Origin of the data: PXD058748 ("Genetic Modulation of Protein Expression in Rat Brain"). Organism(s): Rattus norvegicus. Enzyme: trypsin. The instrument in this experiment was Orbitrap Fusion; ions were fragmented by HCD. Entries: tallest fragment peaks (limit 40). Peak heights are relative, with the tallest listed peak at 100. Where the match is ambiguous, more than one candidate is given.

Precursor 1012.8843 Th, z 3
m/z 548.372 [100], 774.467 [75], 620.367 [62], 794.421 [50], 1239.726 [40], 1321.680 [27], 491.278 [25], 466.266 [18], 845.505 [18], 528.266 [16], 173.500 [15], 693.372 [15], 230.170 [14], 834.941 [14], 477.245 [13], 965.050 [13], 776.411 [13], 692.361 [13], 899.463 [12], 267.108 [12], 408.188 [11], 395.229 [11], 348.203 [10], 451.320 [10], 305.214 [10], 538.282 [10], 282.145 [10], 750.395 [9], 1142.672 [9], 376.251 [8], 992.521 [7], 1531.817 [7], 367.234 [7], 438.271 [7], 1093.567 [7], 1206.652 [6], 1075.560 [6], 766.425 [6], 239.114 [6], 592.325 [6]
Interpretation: (tmtpro)-ADTTTPTTIDPIHEPPSLAPEPK(tmtpro)
Conf.: very strong
Elemental formula: C123[13C]14H220N28[15N]4O44
Theoretical neutral mass: 3035.6312 Da
Intensity explained: 86%
Bond coverage: 17 of 22
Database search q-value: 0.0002
Precursor neutral mass: 3035.631 Da
Matched peaks: 239.114 internal-HE-CO | 267.108 internal-HE | 282.145 internal-PPS | 305.214 tag ion | 348.203 internal-PIH | 376.251 b_1 | 395.229 internal-PPSL | 451.320 y_1 | 466.266 internal-PPSLA | 477.245 internal-PIHE | 491.278 b_2 | 528.266 internal-PTTID | 548.372 y_2 | 592.325 b_3 | 620.367 y_9 2+ | 693.372 b_4 | 766.425 a_5 | 774.467 y_4 | 776.411 b_5-H2O | 794.421 b_5 | 834.941 b_13 2+ | 845.505 y_5 | 899.463 b_14 2+ | 992.521 b_7 | 1075.560 b_8-H2O | 1093.567 b_8 | 1142.672 y_8 | 1206.652 b_9 | 1239.726 y_9 | 1321.680 b_10 | 1531.817 b_12